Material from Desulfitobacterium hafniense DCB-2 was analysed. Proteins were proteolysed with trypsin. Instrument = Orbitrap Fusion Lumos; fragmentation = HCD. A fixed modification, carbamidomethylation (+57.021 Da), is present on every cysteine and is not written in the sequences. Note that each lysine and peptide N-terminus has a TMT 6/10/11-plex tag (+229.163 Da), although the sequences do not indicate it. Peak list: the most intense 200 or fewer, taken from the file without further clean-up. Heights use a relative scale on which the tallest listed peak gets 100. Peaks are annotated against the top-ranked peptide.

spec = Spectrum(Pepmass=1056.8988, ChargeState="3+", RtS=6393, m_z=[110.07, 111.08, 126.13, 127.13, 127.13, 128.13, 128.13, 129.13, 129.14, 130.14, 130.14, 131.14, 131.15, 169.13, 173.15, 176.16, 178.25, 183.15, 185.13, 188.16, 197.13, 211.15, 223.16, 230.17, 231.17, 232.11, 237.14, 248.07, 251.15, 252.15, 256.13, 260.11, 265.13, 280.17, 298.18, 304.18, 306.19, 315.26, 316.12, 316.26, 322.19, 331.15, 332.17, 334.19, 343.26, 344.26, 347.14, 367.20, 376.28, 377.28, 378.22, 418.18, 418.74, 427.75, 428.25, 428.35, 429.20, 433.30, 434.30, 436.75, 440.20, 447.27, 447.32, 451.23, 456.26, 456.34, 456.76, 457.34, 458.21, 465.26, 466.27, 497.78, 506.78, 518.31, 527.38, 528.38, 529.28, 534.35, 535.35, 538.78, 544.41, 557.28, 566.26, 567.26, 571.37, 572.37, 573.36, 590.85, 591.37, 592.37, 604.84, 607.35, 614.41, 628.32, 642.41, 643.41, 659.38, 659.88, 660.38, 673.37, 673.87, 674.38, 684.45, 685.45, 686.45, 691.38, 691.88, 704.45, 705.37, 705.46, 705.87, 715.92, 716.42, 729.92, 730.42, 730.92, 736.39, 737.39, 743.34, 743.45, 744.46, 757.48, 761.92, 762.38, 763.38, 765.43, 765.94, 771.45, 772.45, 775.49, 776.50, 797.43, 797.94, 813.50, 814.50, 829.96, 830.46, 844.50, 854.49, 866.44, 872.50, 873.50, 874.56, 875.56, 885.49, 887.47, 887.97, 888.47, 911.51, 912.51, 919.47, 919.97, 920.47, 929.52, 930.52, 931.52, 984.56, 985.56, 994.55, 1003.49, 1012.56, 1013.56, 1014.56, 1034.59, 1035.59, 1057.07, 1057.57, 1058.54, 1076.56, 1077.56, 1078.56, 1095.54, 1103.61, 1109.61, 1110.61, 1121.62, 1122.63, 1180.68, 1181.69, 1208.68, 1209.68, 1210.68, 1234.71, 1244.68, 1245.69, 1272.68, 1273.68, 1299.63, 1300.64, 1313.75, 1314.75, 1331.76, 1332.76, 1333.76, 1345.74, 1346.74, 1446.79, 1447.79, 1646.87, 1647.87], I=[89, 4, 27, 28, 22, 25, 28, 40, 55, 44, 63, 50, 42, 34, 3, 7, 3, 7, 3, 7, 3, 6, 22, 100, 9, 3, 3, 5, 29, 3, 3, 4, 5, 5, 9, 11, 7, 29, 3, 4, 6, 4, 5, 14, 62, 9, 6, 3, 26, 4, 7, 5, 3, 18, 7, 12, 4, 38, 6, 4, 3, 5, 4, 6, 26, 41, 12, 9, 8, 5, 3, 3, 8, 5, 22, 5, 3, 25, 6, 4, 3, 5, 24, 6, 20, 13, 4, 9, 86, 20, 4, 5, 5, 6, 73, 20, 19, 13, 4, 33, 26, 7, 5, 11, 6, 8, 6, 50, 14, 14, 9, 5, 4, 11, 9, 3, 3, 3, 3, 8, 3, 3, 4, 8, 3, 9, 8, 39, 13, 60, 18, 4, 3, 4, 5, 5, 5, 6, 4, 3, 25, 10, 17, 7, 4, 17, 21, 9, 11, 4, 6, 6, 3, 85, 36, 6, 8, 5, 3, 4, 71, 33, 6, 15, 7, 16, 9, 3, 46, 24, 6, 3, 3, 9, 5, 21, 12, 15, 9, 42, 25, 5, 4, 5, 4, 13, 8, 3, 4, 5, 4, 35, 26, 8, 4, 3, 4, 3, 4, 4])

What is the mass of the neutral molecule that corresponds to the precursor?
Computed: 3167.675 Da. Method: (m/z − 1.00728) × 3.

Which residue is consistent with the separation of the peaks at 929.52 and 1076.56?
With a residue mass of 147.04, methionine (M) with oxidation matches the gap of 147.04.

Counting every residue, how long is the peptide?
The peptide is 26 residues long.

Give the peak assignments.
376.28: y1; 433.30: y2; 534.35: y3; 591.37: y4; 704.45: y5; 775.49: y6; 874.56: y7; 1034.59: y8; 1121.62: y9; 1234.71: y10; 1331.76: y11; 1446.79: y12; 1646.87: y14; 343.26: b1; 456.34: b2; 527.38: b3; 642.41: b4; 771.45: b5; 872.50: b6; 929.52: b7; 1076.56: b8; 1272.68: b10; 705.37: b11²⁺; 761.92: b12²⁺; 797.43: b13²⁺; 919.47: b15²⁺; 573.36: y4-H2O; 757.48: y6-H2O; 1103.61: y9-H2O; 1313.75: y11-H2O; 854.49: b6-H2O; 911.51: b7-H2O; 1012.56: b8-CH4SO; 1058.54: b8-H2O; 1109.61: b9-CH4SO; 1208.68: b10-CH4SO; 1345.74: b11-CH4SO; 315.26: a1; 428.35: a2; 614.41: a4; 743.45: a5; 844.50: a6; 1244.68: a10; 169.13: internal PV-CO; 183.15: internal PL-CO; 185.13: internal IA; 197.13: internal PV; 211.15: internal PL; 223.16: internal HL-CO; 232.11: internal CV-CO; 237.14: internal VH; 248.07: internal SC; 251.15: internal HL; 260.11: internal CV; 280.17: internal PLS-H2O; 298.18: internal PLS; 316.12: internal ADE; 322.19: internal HLA; 331.15: internal CVA; 334.19: internal PVH; 347.14: internal SCV; 418.18: internal SCVA; 429.20: internal IADE; 447.27: internal PVHL; 451.23: internal HLAE; 458.21: internal PLSC; 518.31: internal PVHLA; 557.28: internal PLSCV; 628.32: internal PLSCVA; 110.07: H immonium; 230.17: whole tag; 126.13: reporter; 127.13: reporter; 127.13: reporter; 128.13: reporter; 128.13: reporter; 129.13: reporter; 129.14: reporter; 130.14: reporter; 130.14: reporter; 131.14: reporter; 131.15: reporter; 111.08: H immonium iso1; 231.17: whole tag iso1; 252.15: internal HL iso1; 316.26: a1 iso1; 344.26: b1 iso1; 377.28: y1 iso1; 434.30: y2 iso1; 457.34: b2 iso1; 528.38: b3 iso1; 535.35: y3 iso1; 592.37: y4 iso1; 643.41: b4 iso1; 705.46: y5 iso1; 705.87: b11²⁺ iso1; 744.46: a5 iso1; 772.45: b5 iso1; 776.50: y6 iso1; 797.94: b13²⁺ iso1; 873.50: b6 iso1; 875.56: y7 iso1; 912.51: b7-H2O iso1; 919.97: b15²⁺ iso1; 920.47: b15²⁺ iso2; 930.52: b7 iso1; 931.52: b7 iso2; 1013.56: b8-CH4SO iso1; 1014.56: b8-CH4SO iso2; 1035.59: y8 iso1; 1077.56: b8 iso1; 1078.56: b8 iso2; 1110.61: b9-CH4SO iso1; 1122.63: y9 iso1; 1209.68: b10-CH4SO iso1; 1210.68: b10-CH4SO iso2; 1245.69: a10 iso1; 1273.68: b10 iso1; 1314.75: y11-H2O iso1; 1332.76: y11 iso1; 1333.76: y11 iso2; 1346.74: b11-CH4SO iso1; 1447.79: y12 iso1; 1647.87: y14 iso1

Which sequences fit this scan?
LIADETGM(ox)PVHLAEDPLSCVALGTGK (99%)

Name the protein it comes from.
Cell shape-determining protein MreB (mreB, B8FVF4), residues 296 to 321.

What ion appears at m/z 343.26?
The signal at m/z 343.26 corresponds to b1, namely the first residue (L), charge 1+.

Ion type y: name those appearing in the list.
y1, y2, y3, y4, y5, y6, y7, y8, y9, y10, y11, y12 and y14.